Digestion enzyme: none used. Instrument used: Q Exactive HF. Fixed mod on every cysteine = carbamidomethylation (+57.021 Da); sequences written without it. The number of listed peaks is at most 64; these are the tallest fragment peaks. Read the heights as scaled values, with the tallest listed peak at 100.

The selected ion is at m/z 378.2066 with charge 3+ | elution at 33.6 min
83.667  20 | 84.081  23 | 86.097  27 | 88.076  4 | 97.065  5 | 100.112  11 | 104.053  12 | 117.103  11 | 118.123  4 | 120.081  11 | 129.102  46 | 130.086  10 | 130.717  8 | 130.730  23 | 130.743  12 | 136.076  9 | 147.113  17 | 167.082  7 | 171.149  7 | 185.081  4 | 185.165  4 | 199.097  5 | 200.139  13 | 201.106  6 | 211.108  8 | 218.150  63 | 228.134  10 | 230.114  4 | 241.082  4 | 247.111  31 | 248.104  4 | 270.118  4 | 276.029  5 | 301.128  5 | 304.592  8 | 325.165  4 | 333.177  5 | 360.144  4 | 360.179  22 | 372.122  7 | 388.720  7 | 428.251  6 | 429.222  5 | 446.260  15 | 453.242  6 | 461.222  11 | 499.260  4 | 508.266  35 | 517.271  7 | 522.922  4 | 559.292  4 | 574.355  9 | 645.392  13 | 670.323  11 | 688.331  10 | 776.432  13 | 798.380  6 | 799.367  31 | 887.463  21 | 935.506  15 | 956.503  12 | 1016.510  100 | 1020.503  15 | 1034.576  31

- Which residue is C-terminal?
  The residue is lysine (K).

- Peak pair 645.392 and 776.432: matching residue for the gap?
  Observed 131.040, residue mass 131.040, matched to methionine (M).

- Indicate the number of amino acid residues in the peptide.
  Residue count: 10.

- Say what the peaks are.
  84.081: K-17 immonium
86.097: L/I immonium
104.053: M immonium
129.102: y1-18
130.086: y1-17
147.113: y1
200.139: a2
211.108: b2-17
218.150: y2
228.134: b2
333.177: y3
388.720: y7^2+
428.251: y4-18
446.260: y4
453.242: y8^2+
508.266: y9-18^2+
517.271: y9^2+
574.355: y5
645.392: y6
670.323: b6-17
776.432: y7
887.463: y8-18
1016.510: y9-17

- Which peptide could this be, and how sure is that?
  VQEMAKLDAK
Estimated confidence: very strong

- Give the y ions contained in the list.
  y1, y2, y3, y4, y5, y6, y7, y8 and y9.

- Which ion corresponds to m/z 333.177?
  The peak at m/z 333.177 comes from y3, that is, the last 3 residues (DAK), charge 1+.

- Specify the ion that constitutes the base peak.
  The peak at m/z 1016.510 is the ion y9-17, which here means the last 9 residues (QEMAKLDAK), charge 1+ after loss of ammonia.